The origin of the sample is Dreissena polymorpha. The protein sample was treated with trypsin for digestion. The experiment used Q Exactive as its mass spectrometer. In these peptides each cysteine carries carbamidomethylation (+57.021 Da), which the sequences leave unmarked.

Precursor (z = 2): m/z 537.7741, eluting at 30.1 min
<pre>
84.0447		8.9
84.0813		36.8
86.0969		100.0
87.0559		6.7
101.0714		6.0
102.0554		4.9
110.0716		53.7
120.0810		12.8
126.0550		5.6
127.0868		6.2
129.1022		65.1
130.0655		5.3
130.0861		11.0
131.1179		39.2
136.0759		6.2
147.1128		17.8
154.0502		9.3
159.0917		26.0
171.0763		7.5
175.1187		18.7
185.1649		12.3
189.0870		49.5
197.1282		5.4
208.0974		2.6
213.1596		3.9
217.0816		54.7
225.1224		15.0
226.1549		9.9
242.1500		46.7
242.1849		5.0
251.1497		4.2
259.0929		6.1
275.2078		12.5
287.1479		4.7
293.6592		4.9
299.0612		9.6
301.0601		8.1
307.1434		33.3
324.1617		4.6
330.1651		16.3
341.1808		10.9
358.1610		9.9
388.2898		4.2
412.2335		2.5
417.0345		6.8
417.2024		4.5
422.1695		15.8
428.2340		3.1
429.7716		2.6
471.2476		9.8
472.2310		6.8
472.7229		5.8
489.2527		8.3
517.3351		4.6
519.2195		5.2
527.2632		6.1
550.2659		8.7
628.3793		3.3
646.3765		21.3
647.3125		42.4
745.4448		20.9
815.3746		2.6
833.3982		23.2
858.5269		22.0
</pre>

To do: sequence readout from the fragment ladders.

The precursor at m/z 537.7741 with charge 2+ has a neutral mass of 1073.534 Da.

y series, read from the C-terminus, beginning at water plus a proton (19.018):
y1 147.1128: +128.0950 = K
y2 307.1434: +160.0306 = C(+57.02)
y3 422.1695: +115.0261 = D
y4 550.2659: +128.0964 = K
y5 647.3125: +97.0466 = P
y6 833.3982: +186.0857 = W
Remaining mass between the last y ion and MH+: 241.14 = a gap, perhaps L/I + Q

Series: b; read from: N-terminus; start: a proton (1.007):
b2 242.1500: +241.1427 = a gap, perhaps L/I + Q
b3 428.2340: +186.0840 = W

Combined: [gap 241.1427]WPKDCK. These steps give only the mass of each gap.

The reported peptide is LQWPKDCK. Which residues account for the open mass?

241.1427 = LQ (calculated 241.143)
The whole peptide comes to 1073.533 Da, against 1073.534 measured.

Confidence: 0.99
Fragment assignments: 84.0447 (Imm-Q-NH3), 84.0813 (Imm-K-NH3), 86.0969 (Imm-L/I), 101.0714 (Imm-Q), 129.1022 (y1-H2O), 130.0861 (y1-NH3), 147.1128 (y1), 159.0917 (Imm-W), 225.1224 (b2-NH3), 242.1500 (b2), 307.1434 (y2), 324.1617 (y5^2), 341.1808 (PKD internal), 412.2335 (WPK internal), 417.2024 (y6^2), 422.1695 (y3), 428.2340 (b3), 472.2310 (y7-H2O^2), 472.7229 (y7-NH3^2), 527.2632 (WPKD internal), 550.2659 (y4), 647.3125 (y5), 833.3982 (y6)